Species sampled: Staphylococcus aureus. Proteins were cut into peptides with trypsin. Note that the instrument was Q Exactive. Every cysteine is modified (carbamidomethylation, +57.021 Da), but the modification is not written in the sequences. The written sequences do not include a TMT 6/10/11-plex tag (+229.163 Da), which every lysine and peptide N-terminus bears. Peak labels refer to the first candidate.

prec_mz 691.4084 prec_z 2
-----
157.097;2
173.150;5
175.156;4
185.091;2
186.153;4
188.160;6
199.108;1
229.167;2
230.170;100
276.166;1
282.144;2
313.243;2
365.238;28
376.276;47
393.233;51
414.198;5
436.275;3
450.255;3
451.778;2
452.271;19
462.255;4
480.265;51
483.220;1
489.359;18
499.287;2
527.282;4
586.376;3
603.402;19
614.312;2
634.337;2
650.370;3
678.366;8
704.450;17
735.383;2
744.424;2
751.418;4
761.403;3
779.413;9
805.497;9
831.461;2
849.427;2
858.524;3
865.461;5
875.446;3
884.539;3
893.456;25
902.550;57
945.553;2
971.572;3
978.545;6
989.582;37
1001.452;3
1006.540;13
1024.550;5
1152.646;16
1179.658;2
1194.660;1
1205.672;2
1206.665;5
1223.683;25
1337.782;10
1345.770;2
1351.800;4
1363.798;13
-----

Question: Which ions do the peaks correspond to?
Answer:
  376.276 y1+ +K
  489.359 y2+ +I
  603.402 y3+ +N
  704.450 y4+ +T
  805.497 y5+ +T
  902.550 y6+ +P
  451.778 y6++
  989.582 y7+ +S
  393.233 b1+ +Y
  480.265 b2+ +S
  678.366 b4+ +PT
  779.413 b5+ +T
  893.456 b6+ +N
  1006.540 b7+ +I
  586.376 y3-NH3+
  884.539 y6-H2O+
  971.572 y7-H2O+
  462.255 b2-H2O+
  761.403 b5-H2O+
  875.446 b6-H2O+
  365.238 a1+
  452.271 a2+
  650.370 a4+
  751.418 a5+
  865.461 a6+
  978.545 a7+
  157.097 internal-SP-CO
  185.091 internal-SP
  199.108 internal-PT
  414.198 internal-PTTN
  527.282 internal-PTTNI
  230.170 intact tag

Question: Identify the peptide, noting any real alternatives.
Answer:
1. YSPTTNIK [99%]

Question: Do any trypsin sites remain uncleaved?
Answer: No, none.

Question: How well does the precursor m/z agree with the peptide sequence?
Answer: Computed m/z 691.4082, giving +0.3 ppm error.

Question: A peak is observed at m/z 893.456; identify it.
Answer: That's b6+ at m/z 893.456, in other words the first 6 residues (YSPTTN), charge 1+.

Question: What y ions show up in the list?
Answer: y1, y2, y3, y4, y5, y6 and y7.